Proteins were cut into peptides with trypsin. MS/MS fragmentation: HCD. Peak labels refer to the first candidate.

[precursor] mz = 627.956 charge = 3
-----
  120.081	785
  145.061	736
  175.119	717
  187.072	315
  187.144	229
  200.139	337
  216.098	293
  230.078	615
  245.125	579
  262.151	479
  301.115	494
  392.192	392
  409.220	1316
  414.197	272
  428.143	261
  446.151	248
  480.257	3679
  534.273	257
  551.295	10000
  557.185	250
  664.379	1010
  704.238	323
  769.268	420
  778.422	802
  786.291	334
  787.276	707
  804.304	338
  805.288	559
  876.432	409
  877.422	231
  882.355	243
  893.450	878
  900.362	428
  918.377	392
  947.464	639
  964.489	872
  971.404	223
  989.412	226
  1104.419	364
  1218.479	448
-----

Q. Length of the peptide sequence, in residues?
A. 18 amino acid residues.

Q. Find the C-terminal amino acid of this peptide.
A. Residue: arginine (R).

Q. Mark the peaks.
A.
175.119: y1
262.151: y2
409.220: y3
480.257: y4
551.295: y5
664.379: y6
778.422: y7
893.450: y8
964.489: y9
145.061: b2
216.098: b3
446.151: b5
704.238: b7
805.288: b8
918.377: b9
989.412: b10
1218.479: b12
245.125: y2-NH3
392.192: y3-NH3
534.273: y5-NH3
947.464: y9-NH3
428.143: b5-H2O
557.185: b6-H2O
787.276: b8-H2O
900.362: b9-H2O
971.404: b10-H2O
187.072: internal AN[+0.9840]
230.078: internal DN
301.115: internal ADN
414.197: internal LADN
120.081: imm. F

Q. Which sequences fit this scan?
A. SGAN[+0.9840]DEETLADNIAAFSR (99%)

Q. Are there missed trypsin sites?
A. Count: 0.

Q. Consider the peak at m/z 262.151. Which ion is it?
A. The m/z 262.151 peak is y2, meaning the last 2 residues (SR), charge 1+.